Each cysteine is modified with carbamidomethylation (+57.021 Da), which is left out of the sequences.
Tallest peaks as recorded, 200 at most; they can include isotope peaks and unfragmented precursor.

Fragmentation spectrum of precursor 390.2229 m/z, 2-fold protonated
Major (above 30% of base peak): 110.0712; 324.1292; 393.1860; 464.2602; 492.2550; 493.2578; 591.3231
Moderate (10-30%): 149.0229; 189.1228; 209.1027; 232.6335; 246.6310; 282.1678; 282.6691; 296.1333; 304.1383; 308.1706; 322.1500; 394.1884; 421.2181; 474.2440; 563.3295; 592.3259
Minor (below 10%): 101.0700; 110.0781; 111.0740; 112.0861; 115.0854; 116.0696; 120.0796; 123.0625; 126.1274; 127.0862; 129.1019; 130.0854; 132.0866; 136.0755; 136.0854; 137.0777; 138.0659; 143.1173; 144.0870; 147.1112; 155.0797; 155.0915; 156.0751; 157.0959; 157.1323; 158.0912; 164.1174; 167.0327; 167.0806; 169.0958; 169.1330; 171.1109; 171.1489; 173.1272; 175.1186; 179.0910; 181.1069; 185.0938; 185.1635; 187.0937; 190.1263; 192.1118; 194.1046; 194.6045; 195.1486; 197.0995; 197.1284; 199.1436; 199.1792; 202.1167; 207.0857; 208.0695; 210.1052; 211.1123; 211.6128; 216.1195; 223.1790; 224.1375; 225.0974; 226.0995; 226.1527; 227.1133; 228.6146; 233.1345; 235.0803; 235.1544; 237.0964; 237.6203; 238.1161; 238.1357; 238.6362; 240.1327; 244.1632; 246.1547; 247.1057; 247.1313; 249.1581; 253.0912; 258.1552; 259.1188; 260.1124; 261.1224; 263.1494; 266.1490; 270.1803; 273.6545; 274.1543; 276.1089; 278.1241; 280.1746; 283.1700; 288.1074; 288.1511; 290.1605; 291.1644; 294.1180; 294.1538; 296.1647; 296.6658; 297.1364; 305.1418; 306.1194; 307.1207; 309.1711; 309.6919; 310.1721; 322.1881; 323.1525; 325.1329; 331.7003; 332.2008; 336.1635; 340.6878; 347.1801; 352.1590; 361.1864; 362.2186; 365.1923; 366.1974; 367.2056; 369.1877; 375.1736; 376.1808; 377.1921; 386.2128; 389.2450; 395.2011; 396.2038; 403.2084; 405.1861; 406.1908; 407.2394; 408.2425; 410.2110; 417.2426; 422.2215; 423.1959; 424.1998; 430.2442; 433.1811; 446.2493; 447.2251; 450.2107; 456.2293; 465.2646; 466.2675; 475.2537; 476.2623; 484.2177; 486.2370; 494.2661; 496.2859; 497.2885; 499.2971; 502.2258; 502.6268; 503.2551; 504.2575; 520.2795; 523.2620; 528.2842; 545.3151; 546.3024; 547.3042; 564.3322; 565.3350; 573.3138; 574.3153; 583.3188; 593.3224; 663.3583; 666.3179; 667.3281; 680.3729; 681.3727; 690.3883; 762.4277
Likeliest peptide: VPSHAVVA
Assignment confidence: 0.95
Next best: none found
Chemical formula: C35H58N10O10
Theoretical neutral mass: 778.4337 Da
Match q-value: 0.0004
Precursor neutral mass: 778.431 Da
Termini: one end was not made by the enzyme
Peak assignments:
immonium H: 110.0712
immonium H M+1: 111.0740
a2: 169.1330
y2-H2O: 171.1109
y2: 189.1228
y2 M+1: 190.1263
b2: 197.1284
b4 2+: 211.1123
b4 2+ M+1: 211.6128
b5 2+: 246.6310
b5 2+ M+1: 247.1313
b3-H2O: 266.1490
y3-H2O: 270.1803
internal SHA-H2O: 278.1241
internal SHA: 296.1333
b6 2+: 296.1647
b6 2+ M+1: 296.6658
internal SHA M+1: 297.1364
internal PSH-H2O: 304.1383
internal PSH-H2O M+1: 305.1418
internal HAV: 308.1706
internal HAV M+1: 309.1711
internal PSH: 322.1500
internal PSH M+1: 323.1525
y7 2+: 340.6878
internal PSHA: 393.1860
internal PSHA M+1: 394.1884
internal SHAV: 395.2011
internal SHAV M+1: 396.2038
b4-H2O: 403.2084
internal HAVV: 407.2394
internal HAVV M+1: 408.2425
b4: 421.2181
b4 M+1: 422.2215
a5: 464.2602
a5 M+1: 465.2646
a5 M+2: 466.2675
b5-H2O: 474.2440
b5: 492.2550
b5 M+1: 493.2578
b5 M+2: 494.2661
y5: 496.2859
y5 M+1: 497.2885
a6: 563.3295
a6 M+1: 564.3322
a6 M+2: 565.3350
b6-H2O: 573.3138
b6-H2O M+1: 574.3153
y6: 583.3188
b6: 591.3231
b6 M+1: 592.3259
y7: 680.3729
y7 M+1: 681.3727
b7: 690.3883

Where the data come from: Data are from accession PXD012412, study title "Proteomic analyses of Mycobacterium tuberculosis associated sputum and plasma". Species in the dataset: Mycobacterium tuberculosis and Homo sapiens. Proteins digested by filter-aided sample preparation (FASP) with trypsin; shotgun LC-MS/MS on an Ultimate 3000 nano-LC coupled to a Q Exactive mass spectrometer, data-dependent acquisition. The sample: extract: FASP tryptic digest. Proteins were cut into peptides with trypsin. Instrument: Q Exactive; fragmentation: HCD.